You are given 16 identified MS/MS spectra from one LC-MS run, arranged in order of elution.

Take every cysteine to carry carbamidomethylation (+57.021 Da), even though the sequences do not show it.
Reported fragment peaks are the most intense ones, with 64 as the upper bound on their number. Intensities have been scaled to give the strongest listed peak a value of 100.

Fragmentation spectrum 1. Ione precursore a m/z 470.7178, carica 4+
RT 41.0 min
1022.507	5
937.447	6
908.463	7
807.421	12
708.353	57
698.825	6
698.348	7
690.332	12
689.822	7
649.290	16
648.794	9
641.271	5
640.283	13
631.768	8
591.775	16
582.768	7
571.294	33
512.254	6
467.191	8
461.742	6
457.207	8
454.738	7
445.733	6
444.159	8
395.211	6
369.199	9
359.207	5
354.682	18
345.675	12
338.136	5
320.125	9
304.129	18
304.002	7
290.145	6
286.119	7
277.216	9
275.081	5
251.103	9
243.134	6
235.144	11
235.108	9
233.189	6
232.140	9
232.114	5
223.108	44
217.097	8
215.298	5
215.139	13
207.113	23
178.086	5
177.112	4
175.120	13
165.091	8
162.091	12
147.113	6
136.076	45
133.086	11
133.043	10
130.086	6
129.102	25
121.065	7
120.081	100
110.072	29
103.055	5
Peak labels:
- y_1, 175.12
- y_2, 232.14
- y_3, 369.20
- y_5, 571.29
- y_6, 708.35
- y_6++, 354.68
- y_7, 807.42
- y_8, 908.46
- y_8++, 454.74
- y_9, 1022.51
- y_10++, 591.78
- y_11++, 648.79
- b_2, 235.11
- y_6-H2O++, 345.68
- y_7-H2O++, 395.21
- y_8-H2O++, 445.73
- y_10-H2O++, 582.77
- y_11-NH3++, 640.28
- y_12-NH3++, 689.82
- b_2-H2O, 217.10
- b_3-H2O, 304.13
- b_4-H2O, 467.19
- a_2, 207.11
- int. SY-CO, 223.11
- int. SY, 251.10
- int. NC, 275.08
- int. SSY-H2O, 320.13
- int. SSY, 338.14
- H immonium, 110.07
- F immonium, 120.08
- C(cam) immonium, 133.04
- Y immonium, 136.08
Suggested sequence: FSSYVNCNTVHTTHGR [99%]
PTMs: only the fixed ones
Source protein: 2-oxoglutarate-acceptor oxidoreductase subunit OorB (oorB, A0ABN0B8A6)
Species: Helicobacter cinaedi
Residues whose order the peaks leave open: F1-S2, S3-V5

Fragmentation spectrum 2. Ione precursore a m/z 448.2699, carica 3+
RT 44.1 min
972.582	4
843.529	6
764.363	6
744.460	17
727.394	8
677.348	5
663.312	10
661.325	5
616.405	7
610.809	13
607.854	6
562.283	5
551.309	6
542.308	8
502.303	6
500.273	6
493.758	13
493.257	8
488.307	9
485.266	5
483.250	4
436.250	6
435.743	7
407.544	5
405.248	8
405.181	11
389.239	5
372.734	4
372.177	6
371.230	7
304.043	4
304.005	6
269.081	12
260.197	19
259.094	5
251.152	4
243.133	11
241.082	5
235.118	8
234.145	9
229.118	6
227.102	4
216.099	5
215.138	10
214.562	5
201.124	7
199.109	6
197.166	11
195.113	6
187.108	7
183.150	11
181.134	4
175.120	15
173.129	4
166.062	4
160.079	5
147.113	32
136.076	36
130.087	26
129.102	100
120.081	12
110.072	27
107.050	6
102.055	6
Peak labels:
- y_1, 147.11
- y_2, 260.20
- y_3, 389.24
- y_4, 488.31
- y_5, 616.41
- y_7, 744.46
- y_7++, 372.73
- y_8, 843.53
- y_9, 972.58
- y_10++, 551.31
- y_11++, 607.85
- b_3, 371.23
- b_4, 500.27
- b_7, 727.39
- b_10++, 542.31
- y_1-H2O, 129.10
- y_1-NH3, 130.09
- b_4-NH3, 483.25
- int. LEE, 372.18
- E immonium, 102.06
Suggested sequence: KLEEVGAKVEIK [99%]
PTMs: none
Source protein: Large ribosomal subunit protein bL12 (rplL, A0AAI8MNQ1)
Species: Helicobacter cinaedi
Residues whose order the peaks leave open: G6-A7

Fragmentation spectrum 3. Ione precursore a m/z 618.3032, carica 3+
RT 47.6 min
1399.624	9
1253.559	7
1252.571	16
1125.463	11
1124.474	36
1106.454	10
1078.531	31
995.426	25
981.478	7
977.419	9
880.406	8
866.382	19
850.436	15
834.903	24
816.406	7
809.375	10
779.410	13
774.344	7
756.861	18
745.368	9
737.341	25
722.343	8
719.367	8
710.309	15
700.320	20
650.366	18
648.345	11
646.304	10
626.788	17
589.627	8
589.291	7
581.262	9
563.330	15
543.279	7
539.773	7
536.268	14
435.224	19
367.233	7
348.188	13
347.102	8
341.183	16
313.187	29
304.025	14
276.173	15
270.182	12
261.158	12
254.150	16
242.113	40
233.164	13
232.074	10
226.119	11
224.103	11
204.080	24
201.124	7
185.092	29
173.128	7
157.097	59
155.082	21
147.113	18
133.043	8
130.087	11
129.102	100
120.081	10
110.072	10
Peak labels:
- y_1, 147.11
- y_2, 261.16
- y_3, 348.19
- y_4, 435.22
- y_5, 536.27
- y_7, 737.34
- y_8, 866.38
- y_9, 995.43
- y_10, 1124.47
- y_11, 1252.57
- y_11++, 626.79
- y_12, 1399.62
- y_12++, 700.32
- y_13++, 756.86
- y_15++, 834.90
- y_16+++, 589.29
- b_2, 185.09
- b_3, 242.11
- b_4, 341.18
- y_1-H2O, 129.10
- y_1-NH3, 130.09
- y_9-H2O, 977.42
- y_10-H2O, 1106.45
- b_3-H2O, 224.10
- a_2, 157.10
- a_4, 313.19
- int. PG, 155.08
- int. PGV, 254.15
- int. GVI, 270.18
- int. FK, 276.17
- int. PGVI, 367.23
- F immonium, 120.08
- y_16+++ iso1, 589.63
Suggested sequence: SPGVIFKEEESNTSSNK [99%]
PTMs: none
Source protein: Multifunctional fusion protein (rpoB, A0ABN0B7Z4)
Species: Helicobacter cinaedi
Residues whose order the peaks leave open: S11-N12

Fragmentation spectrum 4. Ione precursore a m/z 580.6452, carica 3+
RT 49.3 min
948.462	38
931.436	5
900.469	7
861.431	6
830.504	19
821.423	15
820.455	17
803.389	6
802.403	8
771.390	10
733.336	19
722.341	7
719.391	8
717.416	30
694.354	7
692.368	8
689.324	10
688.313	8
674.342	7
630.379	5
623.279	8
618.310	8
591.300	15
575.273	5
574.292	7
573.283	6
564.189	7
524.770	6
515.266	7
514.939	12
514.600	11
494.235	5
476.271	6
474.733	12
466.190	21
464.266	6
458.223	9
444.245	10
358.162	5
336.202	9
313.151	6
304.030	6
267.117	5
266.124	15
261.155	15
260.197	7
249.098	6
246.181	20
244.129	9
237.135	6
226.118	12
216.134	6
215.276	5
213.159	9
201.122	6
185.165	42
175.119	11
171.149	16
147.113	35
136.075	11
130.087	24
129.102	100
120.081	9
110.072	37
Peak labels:
- y_1, 147.11
- y_2, 246.18
- y_4, 476.27
- y_5, 591.30
- y_6, 719.39
- y_7, 820.46
- y_9++, 524.77
- y_13++, 771.39
- y_13+++, 514.60
- b_3, 336.20
- b_4, 464.27
- b_6, 692.37
- b_7, 821.42
- y_1-H2O, 129.10
- y_1-NH3, 130.09
- y_5-H2O, 573.28
- y_12-NH3++, 694.35
- b_7-H2O, 803.39
- b_12-H2O++, 674.34
- a_2, 171.15
- int. LDE, 358.16
- int. VTKD, 444.25
- int. HQLD, 494.24
- H immonium, 110.07
- y_13+++ iso1, 514.94
Suggested sequence: VVHQLDEVTKDTEVK [99%]
PTMs: none
Source protein: Chemotaxis protein (HCBAA847_0297, A0AAI8MHG5)
Species: Helicobacter cinaedi
Residues whose order the peaks leave open: L5-D6, T12-E13

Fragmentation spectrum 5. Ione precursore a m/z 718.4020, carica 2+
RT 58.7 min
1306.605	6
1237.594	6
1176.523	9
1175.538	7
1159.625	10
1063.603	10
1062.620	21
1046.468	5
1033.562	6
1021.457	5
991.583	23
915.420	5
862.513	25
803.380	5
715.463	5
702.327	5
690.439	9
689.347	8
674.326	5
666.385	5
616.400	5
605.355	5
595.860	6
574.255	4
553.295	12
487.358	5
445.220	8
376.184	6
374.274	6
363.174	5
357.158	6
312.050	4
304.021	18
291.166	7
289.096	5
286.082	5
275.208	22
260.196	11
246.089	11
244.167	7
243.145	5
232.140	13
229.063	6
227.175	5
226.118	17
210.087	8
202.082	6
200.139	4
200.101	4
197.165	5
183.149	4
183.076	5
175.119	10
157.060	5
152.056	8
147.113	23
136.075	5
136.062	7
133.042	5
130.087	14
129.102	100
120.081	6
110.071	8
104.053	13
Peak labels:
- y_1, 147.11
- y_2, 275.21
- y_3, 374.27
- y_4, 487.36
- y_5, 616.40
- y_6, 715.46
- y_8, 991.58
- y_9, 1062.62
- y_10++, 595.86
- b_2, 246.09
- b_4, 445.22
- b_5, 574.26
- y_1-H2O, 129.10
- y_1-NH3, 130.09
- b_2-NH3, 229.06
- b_3-NH3, 357.16
- b_7-NH3, 803.38
- int. EFV, 376.18
- M immonium, 104.05
- F immonium, 120.08
Suggested sequence: MNKAEFVELVKK [99%]
PTMs: none
Source protein: DNA-binding protein HU (hup, A0AAI8QHU3)
Species: Helicobacter cinaedi
Residues whose order the peaks leave open: M1-N2

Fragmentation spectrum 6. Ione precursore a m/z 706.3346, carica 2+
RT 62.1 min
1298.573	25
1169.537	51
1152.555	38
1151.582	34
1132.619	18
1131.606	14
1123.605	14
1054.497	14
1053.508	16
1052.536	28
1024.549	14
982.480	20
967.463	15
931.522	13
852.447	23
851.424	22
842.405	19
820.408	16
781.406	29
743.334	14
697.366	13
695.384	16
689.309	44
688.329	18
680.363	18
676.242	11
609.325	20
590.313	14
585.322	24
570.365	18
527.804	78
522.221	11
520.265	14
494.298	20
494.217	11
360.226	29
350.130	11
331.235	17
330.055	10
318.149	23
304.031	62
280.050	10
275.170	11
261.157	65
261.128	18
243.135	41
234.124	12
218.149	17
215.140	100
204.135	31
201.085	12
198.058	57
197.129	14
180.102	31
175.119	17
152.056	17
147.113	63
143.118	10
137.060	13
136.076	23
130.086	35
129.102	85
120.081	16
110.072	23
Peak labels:
- y_1, 147.11
- y_2, 218.15
- y_3, 331.24
- y_4, 494.30
- y_5, 609.33
- y_6, 680.36
- y_7, 781.41
- y_8, 852.45
- y_9, 967.46
- y_10, 1054.50
- y_11, 1169.54
- y_12, 1298.57
- b_2, 243.14
- y_1-H2O, 129.10
- y_1-NH3, 130.09
- a_2, 215.14
- Y immonium, 136.08
Suggested sequence: IEDSDATADYLAK [99%]
PTMs: none
Source protein: Membrane protein insertase YidC (yidC, A0AAI8MNE4)
Species: Helicobacter cinaedi
Residues whose order the peaks leave open: none

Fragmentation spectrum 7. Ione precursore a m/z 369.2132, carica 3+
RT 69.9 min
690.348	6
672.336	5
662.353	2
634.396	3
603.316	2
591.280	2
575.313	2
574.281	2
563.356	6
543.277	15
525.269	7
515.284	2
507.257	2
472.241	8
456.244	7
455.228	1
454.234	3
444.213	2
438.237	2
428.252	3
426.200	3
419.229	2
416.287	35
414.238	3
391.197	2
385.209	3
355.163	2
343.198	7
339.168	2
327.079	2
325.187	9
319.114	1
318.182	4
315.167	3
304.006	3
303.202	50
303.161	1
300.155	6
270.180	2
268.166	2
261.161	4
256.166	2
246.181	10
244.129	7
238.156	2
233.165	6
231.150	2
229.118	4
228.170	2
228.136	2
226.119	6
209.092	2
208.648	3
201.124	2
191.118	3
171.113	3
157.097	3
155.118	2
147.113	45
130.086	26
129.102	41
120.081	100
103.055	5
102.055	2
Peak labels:
- y_1, 147.11
- y_2, 246.18
- y_3, 303.20
- y_4, 416.29
- y_4++, 208.65
- y_5, 563.36
- y_6, 634.40
- b_2, 244.13
- b_3, 343.20
- b_4, 472.24
- b_5, 543.28
- b_6, 690.35
- y_1-H2O, 129.10
- y_1-NH3, 130.09
- y_2-H2O, 228.17
- b_2-H2O, 226.12
- b_3-H2O, 325.19
- b_4-H2O, 454.23
- b_5-H2O, 525.27
- b_6-H2O, 672.34
- a_5, 515.28
- a_6, 662.35
- int. GV, 157.10
- int. LG, 171.11
- int. VE-CO, 201.12
- int. VE, 229.12
- int. FL-CO, 233.17
- int. FL, 261.16
- int. LGV, 270.18
- int. VEA, 300.16
- int. FLG, 318.18
- int. KVEA, 428.25
- E immonium, 102.06
- F immonium, 120.08
Suggested sequence: DKVEAFLGVK [99%]
PTMs: none
Source protein: Nitroreducatase family protein (HCBAA847_0825, A0AAI8MM00)
Species: Helicobacter cinaedi
Residues whose order the peaks leave open: D1-K2

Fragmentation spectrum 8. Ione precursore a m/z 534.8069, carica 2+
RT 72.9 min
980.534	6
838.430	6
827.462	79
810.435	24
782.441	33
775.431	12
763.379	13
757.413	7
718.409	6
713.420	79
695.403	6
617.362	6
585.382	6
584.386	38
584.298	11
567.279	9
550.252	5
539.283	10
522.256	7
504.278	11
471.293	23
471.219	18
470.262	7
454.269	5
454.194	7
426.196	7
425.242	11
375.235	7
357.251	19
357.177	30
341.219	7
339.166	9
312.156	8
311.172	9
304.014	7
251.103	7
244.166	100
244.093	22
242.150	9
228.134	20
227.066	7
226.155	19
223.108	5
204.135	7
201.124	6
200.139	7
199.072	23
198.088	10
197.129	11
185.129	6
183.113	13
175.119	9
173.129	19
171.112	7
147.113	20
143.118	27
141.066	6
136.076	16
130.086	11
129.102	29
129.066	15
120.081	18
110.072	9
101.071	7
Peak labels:
- y_1, 147.11
- y_2, 244.17
- y_3, 357.25
- y_4, 471.29
- y_6, 713.42
- y_7, 827.46
- b_2, 129.07
- b_3, 242.15
- y_1-H2O, 129.10
- y_1-NH3, 130.09
- y_2-H2O, 226.16
- y_4-NH3, 454.27
- y_6-H2O, 695.40
- y_7-NH3, 810.44
- y_9-NH3, 980.53
- b_4-NH3, 339.17
- a_2, 101.07
- int. GL-CO, 143.12
- int. GL, 171.11
- int. LN-CO, 200.14
- int. LN, 228.13
- int. NE, 244.09
- int. INL, 341.22
- int. LNE, 357.18
- int. LNEI, 470.26
- int. NEIN, 471.22
Suggested sequence: AGLNEINLPK [99%]
PTMs: none
Source protein: Aspartate ammonia-lyase (aspA, A0AAI8QH55)
Species: Helicobacter cinaedi
Residues whose order the peaks leave open: A1-G2, E5-I6
Probably mixed in: M(ox)DKPLNIGTIETVR [z=3] - y_1 175.12, y_3 375.24, y_4 504.28, y_5 617.36, y_6 718.41, y_7 775.43

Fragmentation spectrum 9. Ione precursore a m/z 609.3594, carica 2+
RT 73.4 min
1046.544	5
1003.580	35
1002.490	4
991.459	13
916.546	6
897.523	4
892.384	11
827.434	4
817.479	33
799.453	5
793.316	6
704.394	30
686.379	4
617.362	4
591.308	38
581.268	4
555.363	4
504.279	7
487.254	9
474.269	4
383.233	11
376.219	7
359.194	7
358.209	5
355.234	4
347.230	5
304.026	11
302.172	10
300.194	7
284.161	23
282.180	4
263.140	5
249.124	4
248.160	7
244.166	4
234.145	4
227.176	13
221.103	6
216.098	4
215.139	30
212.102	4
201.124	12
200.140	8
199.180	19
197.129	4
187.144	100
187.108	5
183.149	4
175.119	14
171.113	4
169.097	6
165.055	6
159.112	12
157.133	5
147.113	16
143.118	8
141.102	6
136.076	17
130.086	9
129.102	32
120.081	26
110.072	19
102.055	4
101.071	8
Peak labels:
- y_1, 147.11
- y_2, 248.16
- y_3, 376.22
- y_4, 504.28
- y_5, 591.31
- y_6, 704.39
- y_7, 817.48
- y_8, 916.55
- y_9, 1003.58
- b_2, 215.14
- b_3, 302.17
- y_1-H2O, 129.10
- y_1-NH3, 130.09
- y_3-H2O, 358.21
- y_3-NH3, 359.19
- y_4-NH3, 487.25
- y_6-H2O, 686.38
- b_2-H2O, 197.13
- b_3-H2O, 284.16
- b_4-H2O, 383.23
- a_2, 187.14
- int. SV-CO, 159.11
- int. SV-H2O, 169.10
- int. SV, 187.11
- int. LL-CO, 199.18
- int. LS, 201.12
- int. SQ, 216.10
- int. LL, 227.18
- int. LSV-H2O, 282.18
- int. LSV, 300.19
- Q immonium, 101.07
Suggested sequence: TLSVLLSQQTK [99%]
PTMs: none
Residues whose order the peaks leave open: T1-L2

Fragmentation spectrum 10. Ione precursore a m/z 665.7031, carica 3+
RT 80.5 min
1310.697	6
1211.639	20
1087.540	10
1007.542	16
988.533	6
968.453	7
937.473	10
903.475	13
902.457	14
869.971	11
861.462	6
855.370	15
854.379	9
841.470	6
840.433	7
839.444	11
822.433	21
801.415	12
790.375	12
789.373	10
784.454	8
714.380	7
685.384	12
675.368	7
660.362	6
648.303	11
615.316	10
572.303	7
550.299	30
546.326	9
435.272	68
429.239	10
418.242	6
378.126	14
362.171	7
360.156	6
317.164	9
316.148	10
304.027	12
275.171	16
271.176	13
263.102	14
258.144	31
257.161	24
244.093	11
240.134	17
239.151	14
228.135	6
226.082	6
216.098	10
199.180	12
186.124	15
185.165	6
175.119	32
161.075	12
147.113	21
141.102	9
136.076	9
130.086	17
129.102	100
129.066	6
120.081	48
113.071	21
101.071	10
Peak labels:
- y_1, 147.11
- y_2, 275.17
- y_5, 546.33
- y_6, 675.37
- y_7, 822.43
- y_9, 1007.54
- y_11, 1211.64
- y_12, 1310.70
- y_16++, 869.97
- b_2, 257.16
- b_5, 572.30
- b_6, 685.38
- b_7, 784.45
- b_8, 841.47
- b_9, 988.53
- y_1-H2O, 129.10
- y_1-NH3, 130.09
- y_2-NH3, 258.14
- y_16-NH3++, 861.46
- b_2-H2O, 239.15
- b_2-NH3, 240.13
- b_2-H2O++, 120.08
- int. SVE, 316.15
- Q immonium, 101.07
Suggested sequence: KQSVELVGFGKFETAVQK [99%]
PTMs: none
Source protein: DNA-binding protein HU (hup, A0AAI8QHU3)
Species: Helicobacter cinaedi
Residues whose order the peaks leave open: K1-Q2, S3-E5, G10-K11, T14-V16

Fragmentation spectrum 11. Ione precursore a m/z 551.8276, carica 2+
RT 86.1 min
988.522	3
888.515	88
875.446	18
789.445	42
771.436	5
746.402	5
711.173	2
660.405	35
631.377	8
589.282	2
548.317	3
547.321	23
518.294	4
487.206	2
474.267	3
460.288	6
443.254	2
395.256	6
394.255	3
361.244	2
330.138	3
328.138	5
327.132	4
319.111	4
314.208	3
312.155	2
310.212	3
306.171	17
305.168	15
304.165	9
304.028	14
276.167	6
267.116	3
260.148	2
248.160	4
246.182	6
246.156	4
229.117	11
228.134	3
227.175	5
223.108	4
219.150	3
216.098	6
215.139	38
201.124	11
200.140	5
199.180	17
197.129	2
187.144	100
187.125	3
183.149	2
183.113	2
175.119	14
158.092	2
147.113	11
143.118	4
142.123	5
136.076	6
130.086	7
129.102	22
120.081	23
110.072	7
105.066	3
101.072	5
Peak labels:
- y_1, 175.12
- y_2, 246.16
- y_4, 460.29
- y_5, 547.32
- y_6, 660.41
- y_7, 789.45
- y_8, 888.52
- b_2, 215.14
- b_3, 314.21
- b_4, 443.25
- y_1-NH3, 158.09
- y_7-H2O, 771.44
- b_2-H2O, 197.13
- a_2, 187.14
- int. LS-H2O, 183.11
- int. LS, 201.12
- int. VE, 229.12
Suggested sequence: TIVELSTLAR [99%]
PTMs: none
Source protein: Flagellar motor protein (motA, A0AAI8QHN4)
Species: Helicobacter cinaedi
Residues whose order the peaks leave open: T1-I2, T7-L8

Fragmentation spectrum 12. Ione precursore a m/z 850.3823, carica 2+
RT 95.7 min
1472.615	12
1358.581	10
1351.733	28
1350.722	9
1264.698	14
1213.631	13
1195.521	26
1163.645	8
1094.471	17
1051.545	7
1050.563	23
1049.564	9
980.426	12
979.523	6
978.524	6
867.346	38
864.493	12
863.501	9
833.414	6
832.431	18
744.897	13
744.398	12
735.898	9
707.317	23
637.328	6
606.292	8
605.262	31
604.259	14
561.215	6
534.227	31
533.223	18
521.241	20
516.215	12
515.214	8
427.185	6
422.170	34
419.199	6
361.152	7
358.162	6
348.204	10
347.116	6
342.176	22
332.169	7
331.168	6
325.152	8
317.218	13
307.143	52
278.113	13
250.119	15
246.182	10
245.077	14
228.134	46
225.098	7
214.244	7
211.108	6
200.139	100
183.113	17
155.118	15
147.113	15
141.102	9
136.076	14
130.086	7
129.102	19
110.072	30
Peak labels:
- y_1, 147.11
- y_2, 307.14
- y_3, 422.17
- y_4, 521.24
- y_5, 707.32
- y_6, 867.35
- y_7, 980.43
- y_8, 1094.47
- y_9, 1195.52
- y_10, 1358.58
- y_11, 1472.62
- b_2, 228.13
- b_3, 342.18
- b_5, 606.29
- b_7, 833.41
- y_1-H2O, 129.10
- y_1-NH3, 130.09
- b_2-NH3, 211.11
- b_3-NH3, 325.15
- a_2, 200.14
- int. NY-CO, 250.12
- int. NY, 278.11
- int. CW, 347.12
- int. CWVD, 561.22
- Y immonium, 136.08
Suggested sequence: NINYTNICWVDCK [99%]
PTMs: only the fixed ones
Source protein: Cyclic dehypoxanthine futalosine synthase (mqnC, A0AAI8ML93)
Species: Helicobacter cinaedi
Residues whose order the peaks leave open: N1-I2

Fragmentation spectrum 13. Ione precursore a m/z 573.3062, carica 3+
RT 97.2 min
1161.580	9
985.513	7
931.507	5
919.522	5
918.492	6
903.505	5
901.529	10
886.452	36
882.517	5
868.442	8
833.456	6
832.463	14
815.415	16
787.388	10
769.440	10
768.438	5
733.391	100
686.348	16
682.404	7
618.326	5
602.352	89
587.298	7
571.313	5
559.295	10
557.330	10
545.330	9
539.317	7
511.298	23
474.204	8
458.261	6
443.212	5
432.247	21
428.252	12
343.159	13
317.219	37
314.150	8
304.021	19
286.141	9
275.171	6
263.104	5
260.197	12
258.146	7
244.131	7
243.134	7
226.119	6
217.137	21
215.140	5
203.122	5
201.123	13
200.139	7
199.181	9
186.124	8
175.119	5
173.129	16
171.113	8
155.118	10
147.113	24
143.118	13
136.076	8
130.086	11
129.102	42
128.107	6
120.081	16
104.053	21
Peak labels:
- y_1, 147.11
- y_2, 260.20
- y_3, 317.22
- y_4, 432.25
- y_5, 545.33
- y_6, 602.35
- y_7, 733.39
- y_8, 832.46
- y_9, 903.51
- y_11, 1161.58
- b_2, 201.12
- b_5, 557.33
- b_7, 815.42
- b_8, 886.45
- b_9, 985.51
- b_11++, 587.30
- y_1-H2O, 129.10
- y_1-NH3, 130.09
- b_5-H2O, 539.32
- b_8-H2O, 868.44
- a_2, 173.13
- int. AV-CO, 143.12
- int. AV, 171.11
- int. IE-CO, 215.14
- int. IE, 243.13
- int. DK, 244.13
- int. GID, 286.14
- int. GIDG, 343.16
- int. IEEA, 443.21
- int. TDKI, 458.26
- M immonium, 104.05
Suggested sequence: VTDKIEEAVMGIDGIK [99%]
PTMs: none
Source protein: Acriflavine resistance protein (HCBAA847_0630, A0AAI8QGE3)
Species: Helicobacter cinaedi
Residues whose order the peaks leave open: V1-T2, D3-I5

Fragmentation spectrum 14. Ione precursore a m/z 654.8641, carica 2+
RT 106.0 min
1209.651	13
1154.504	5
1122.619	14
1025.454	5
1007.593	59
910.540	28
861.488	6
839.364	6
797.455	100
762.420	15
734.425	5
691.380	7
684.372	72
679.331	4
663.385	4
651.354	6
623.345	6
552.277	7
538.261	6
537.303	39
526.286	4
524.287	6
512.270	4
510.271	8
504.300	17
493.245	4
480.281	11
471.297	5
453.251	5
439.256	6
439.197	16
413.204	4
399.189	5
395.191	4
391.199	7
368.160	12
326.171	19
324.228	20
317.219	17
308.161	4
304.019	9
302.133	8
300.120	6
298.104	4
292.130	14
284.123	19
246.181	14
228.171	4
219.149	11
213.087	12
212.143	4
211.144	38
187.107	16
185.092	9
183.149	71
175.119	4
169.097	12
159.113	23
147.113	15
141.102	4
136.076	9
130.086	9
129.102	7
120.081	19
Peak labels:
- y_1, 147.11
- y_2, 246.18
- y_3, 317.22
- y_4, 480.28
- y_5, 537.30
- y_6, 684.37
- y_7, 797.46
- y_8, 910.54
- y_9, 1007.59
- y_9++, 504.30
- y_10, 1122.62
- y_11, 1209.65
- b_2, 187.11
- b_3, 302.13
- b_4, 399.19
- b_5, 512.27
- y_1-H2O, 129.10
- y_1-NH3, 130.09
- y_2-H2O, 228.17
- b_2-H2O, 169.10
- b_3-H2O, 284.12
- a_2, 159.11
- int. PI-CO, 183.15
- int. DP-CO, 185.09
- int. PI, 211.14
- int. DP, 213.09
- int. GYA, 292.13
- int. SDP, 300.12
- int. PIL, 324.23
- int. DPI, 326.17
- int. FGY, 368.16
- int. GYAV, 391.20
- int. SDPI, 413.20
- int. FGYA, 439.20
- int. DPIL, 439.26
- int. PILF, 471.30
- int. PILFGY, 691.38
- F immonium, 120.08
- Y immonium, 136.08
Suggested sequence: VSDPILFGYAVK [99%]
PTMs: none
Residues whose order the peaks leave open: none

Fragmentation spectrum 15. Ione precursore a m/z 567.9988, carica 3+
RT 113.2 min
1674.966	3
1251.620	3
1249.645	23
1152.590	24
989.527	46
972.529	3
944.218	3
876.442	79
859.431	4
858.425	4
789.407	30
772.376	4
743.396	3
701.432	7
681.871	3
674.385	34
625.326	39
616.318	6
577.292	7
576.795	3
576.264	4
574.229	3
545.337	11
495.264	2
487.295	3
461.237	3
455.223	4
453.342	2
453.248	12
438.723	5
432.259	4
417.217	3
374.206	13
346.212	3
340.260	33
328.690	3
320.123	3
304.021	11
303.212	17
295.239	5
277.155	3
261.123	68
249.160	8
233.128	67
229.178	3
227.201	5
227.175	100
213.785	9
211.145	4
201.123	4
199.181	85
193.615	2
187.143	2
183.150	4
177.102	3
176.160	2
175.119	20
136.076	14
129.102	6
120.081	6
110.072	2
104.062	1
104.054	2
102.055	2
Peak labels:
- y_1, 175.12
- y_9, 989.53
- y_9++, 495.26
- y_12++, 681.87
- b_2, 227.18
- b_3, 340.26
- b_4, 487.30
- a_2, 199.18
- M immonium, 104.05
Suggested sequence: LIIM(ox)ILGMVGINKDR [85%]
PTMs: oxidation on M4
Source protein: CRISPR-associated DxTHG motif protein (HCBAA847_1996, A0AAI8MPS5)
Species: Helicobacter cinaedi
Residues whose order the peaks leave open: G7-D14

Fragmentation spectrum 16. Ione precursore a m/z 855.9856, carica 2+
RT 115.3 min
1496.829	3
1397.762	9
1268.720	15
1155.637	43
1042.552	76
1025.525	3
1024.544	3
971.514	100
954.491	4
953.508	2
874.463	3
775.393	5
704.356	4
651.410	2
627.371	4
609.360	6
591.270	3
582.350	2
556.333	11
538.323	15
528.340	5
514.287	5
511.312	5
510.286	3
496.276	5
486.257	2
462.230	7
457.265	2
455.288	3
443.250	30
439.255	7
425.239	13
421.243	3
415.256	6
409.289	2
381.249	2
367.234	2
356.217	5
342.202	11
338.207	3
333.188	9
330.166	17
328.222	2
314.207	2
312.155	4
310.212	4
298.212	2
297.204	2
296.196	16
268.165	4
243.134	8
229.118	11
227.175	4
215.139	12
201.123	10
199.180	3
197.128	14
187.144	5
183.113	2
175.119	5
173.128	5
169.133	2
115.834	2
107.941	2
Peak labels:
- y_1, 175.12
- y_3, 333.19
- y_4, 462.23
- y_5, 591.27
- y_6, 704.36
- y_7, 775.39
- y_8, 874.46
- y_9, 971.51
- y_9++, 486.26
- y_10, 1042.55
- y_11, 1155.64
- y_12, 1268.72
- y_13, 1397.76
- y_14, 1496.83
- b_2, 215.14
- b_3, 314.21
- b_4, 443.25
- b_5, 556.33
- y_9-H2O, 953.51
- y_9-NH3, 954.49
- y_10-H2O, 1024.54
- y_10-NH3, 1025.53
- b_2-H2O, 197.13
- b_3-H2O, 296.20
- b_4-H2O, 425.24
- b_5-H2O, 538.32
- b_6-H2O, 651.41
- a_2, 187.14
- a_4, 415.26
- a_5, 528.34
- int. TV-CO, 173.13
- int. TV-H2O, 183.11
- int. LI-CO, 199.18
- int. TV, 201.12
- int. LI, 227.18
- int. VE, 229.12
- int. EL, 243.13
- int. APV, 268.17
- int. LIA, 298.21
- int. TVE-H2O, 312.16
- int. TVE, 330.17
- int. ELI-H2O, 338.21
- int. VEL, 342.20
- int. ELI, 356.22
- int. IAPV, 381.25
- int. VELI, 455.29
Suggested sequence: ITVELIAPVALEEGTR [99%]
PTMs: none
Source protein: Elongation factor Tu (tuf, A0AAI8QHM7)
Species: Helicobacter cinaedi
Residues whose order the peaks leave open: I1-T2, G14-T15

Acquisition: The specimen is from Helicobacter cinaedi CCUG 18818 = ATCC BAA-847. Sample details: strain: ATCC BAA-847. The peptides result from digestion with trypsin. Measurements were performed with Q Exactive HF as the instrument.